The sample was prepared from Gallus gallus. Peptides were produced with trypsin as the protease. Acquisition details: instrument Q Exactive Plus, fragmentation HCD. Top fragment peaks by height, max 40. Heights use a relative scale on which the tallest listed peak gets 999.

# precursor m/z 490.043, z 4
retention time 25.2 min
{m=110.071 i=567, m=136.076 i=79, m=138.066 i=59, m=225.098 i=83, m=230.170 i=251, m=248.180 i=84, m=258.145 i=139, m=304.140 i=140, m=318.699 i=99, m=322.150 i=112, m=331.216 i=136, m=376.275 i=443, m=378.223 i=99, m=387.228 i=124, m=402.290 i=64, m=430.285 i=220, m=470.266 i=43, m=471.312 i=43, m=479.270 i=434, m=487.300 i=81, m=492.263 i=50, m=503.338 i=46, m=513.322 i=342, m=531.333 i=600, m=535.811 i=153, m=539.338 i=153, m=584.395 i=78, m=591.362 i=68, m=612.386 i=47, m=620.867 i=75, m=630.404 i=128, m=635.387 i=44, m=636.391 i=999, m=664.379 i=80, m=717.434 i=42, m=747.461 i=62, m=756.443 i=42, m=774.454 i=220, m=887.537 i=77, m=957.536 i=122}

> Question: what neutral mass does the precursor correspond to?
1956.143 Da [(m/z − 1.00728) × 4].

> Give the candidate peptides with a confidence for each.
#1 (+229.16)-TVTVSGLLPSHPYK(+229.16) (prob. 0.99)

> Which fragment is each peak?
mz,ion
110.071,imm H
136.076,imm Y
225.098,int. SH
230.170,cleaved tag
258.145,int. SGL
304.140,int. PSH-H2O
318.699,y(3) 2+
322.150,int. PSH
331.216,b(1)
376.275,y(1)
387.228,y(4) 2+
402.290,a(2)
430.285,b(2)
470.266,y(6)-H2O 2+
479.270,y(6) 2+
503.338,a(3)
513.322,b(3)-H2O
531.333,b(3)
535.811,y(7) 2+
539.338,y(2)
612.386,b(4)-H2O
620.867,y(9) 2+
630.404,b(4)
636.391,y(3)
664.379,y(10) 2+
717.434,b(5)
756.443,b(6)-H2O
774.454,b(6)
887.537,b(7)
957.536,y(6)

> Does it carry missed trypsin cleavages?
The peptide contains none.